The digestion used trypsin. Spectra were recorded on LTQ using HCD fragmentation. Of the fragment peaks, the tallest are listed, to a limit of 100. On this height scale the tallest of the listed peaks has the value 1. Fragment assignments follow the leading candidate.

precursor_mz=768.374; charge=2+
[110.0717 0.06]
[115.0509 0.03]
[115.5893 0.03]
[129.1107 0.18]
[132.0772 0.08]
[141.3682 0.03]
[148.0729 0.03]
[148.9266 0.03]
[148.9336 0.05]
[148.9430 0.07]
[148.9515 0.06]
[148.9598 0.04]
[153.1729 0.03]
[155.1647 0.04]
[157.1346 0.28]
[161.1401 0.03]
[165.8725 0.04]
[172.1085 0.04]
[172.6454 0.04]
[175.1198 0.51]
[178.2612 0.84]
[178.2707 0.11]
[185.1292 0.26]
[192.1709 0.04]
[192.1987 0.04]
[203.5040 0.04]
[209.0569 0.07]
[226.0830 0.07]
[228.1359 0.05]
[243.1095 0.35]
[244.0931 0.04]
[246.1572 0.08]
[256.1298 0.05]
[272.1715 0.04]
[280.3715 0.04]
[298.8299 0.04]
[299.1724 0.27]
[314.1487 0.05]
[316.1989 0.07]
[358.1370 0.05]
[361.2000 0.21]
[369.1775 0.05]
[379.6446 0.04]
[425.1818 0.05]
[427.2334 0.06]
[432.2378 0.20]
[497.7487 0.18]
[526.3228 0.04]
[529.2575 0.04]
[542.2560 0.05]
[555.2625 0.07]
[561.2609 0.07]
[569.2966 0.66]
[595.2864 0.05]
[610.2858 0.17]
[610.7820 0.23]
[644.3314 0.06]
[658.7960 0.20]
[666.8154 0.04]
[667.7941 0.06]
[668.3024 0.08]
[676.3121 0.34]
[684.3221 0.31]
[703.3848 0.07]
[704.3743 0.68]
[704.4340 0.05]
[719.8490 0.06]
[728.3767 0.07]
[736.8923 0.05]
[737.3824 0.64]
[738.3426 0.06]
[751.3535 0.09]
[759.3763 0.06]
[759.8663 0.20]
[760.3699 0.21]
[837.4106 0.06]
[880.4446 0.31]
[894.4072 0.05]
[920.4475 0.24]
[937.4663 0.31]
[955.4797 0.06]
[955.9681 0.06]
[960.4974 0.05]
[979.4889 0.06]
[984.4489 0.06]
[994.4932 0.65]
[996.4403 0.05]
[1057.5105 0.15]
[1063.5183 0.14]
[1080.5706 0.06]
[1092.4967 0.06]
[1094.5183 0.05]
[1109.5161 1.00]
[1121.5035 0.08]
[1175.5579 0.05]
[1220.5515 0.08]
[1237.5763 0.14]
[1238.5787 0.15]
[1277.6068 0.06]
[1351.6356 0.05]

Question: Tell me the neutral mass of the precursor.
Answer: Result 1534.733 Da; calc: (m/z − 1.00728) × 2.

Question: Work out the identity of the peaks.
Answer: 175.1198 (y1) | 361.2000 (y2) | 432.2378 (y3) | 569.2966 (y4) | 684.3221 (y5) | 880.4446 (y7) | 937.4663 (y8) | 994.4932 (y9) | 497.7487 (y9²⁺) | 1109.5161 (y10) | 555.2625 (y10²⁺) | 1237.5763 (y11) | 676.3121 (y12²⁺) | 185.1292 (b2) | 299.1724 (b3) | 427.2334 (b4) | 542.2560 (b5) | 1175.5579 (b12) | 920.4475 (y8-NH3) | 1092.4967 (y10-NH3) | 1220.5515 (y11-NH3) | 610.2858 (y11-H2O²⁺) | 610.7820 (y11-NH3²⁺) | 667.7941 (y12-NH3²⁺) | 157.1346 (a2) | 759.3763 (precursor-H2O²⁺) | 759.8663 (precursor-NH3²⁺) | 115.0509 (int GG) | 228.1359 (int LN) | 243.1095 (int NQ) | 244.0931 (int QN(+0.98)) | 358.1370 (int NQN(+0.98)) | 369.1775 (int GPVD) | 110.0717 (imm. H) | 760.3699 (precursor-NH3²⁺ isotope) | 1238.5787 (y11 isotope)

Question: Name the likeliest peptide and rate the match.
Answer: ALNQN(+0.98)GGPVDHAWR, confident, 99%